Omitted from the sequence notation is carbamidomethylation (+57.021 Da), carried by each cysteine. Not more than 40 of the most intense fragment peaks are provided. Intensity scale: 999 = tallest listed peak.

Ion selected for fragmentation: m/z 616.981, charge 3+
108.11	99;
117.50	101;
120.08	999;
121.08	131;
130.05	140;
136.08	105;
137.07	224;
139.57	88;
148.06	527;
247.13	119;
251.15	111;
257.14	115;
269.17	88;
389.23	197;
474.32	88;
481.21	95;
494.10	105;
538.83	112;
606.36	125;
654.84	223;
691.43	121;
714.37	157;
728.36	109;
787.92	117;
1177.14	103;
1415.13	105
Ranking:
* ELLHLQPHPEGGFFVE (fairly high, 90%)
Modifications: none | Monoisotopic mass: 1847.9206 Da | Explained intensity: 50% | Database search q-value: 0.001 | Taxon: Physcomitrium patens
Ion assignments:
108.11	99 ?;
117.50	101 ?;
120.08	999 imm F;
121.08	131 ?;
130.05	140 y1-H2O+;
136.08	105 ?;
137.07	224 ?;
139.57	88 ?;
148.06	527 y1+;
247.13	119 y2+;
251.15	111 ?;
257.14	115 ?;
269.17	88 ?;
389.23	197 ?;
474.32	88 ?;
481.21	95 ?;
494.10	105 ?;
538.83	112 ?;
606.36	125 b5+;
654.84	223 b12++;
691.43	121 ?;
714.37	157 ?;
728.36	109 b13++;
787.92	117 ?;
1177.14	103 ?;
1415.13	105 ?

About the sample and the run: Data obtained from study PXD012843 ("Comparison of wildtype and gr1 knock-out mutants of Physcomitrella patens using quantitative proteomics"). The specimen is from Physcomitrium patens. Sample conditions: material: protonema; treatment: high light; time: 1 h; mixed genotypes: wild type background (plastid roGFP2 sensor line) and gr1 knockout. The proteins had been digested by trypsin. Acquisition details: instrument Q Exactive, fragmentation HCD.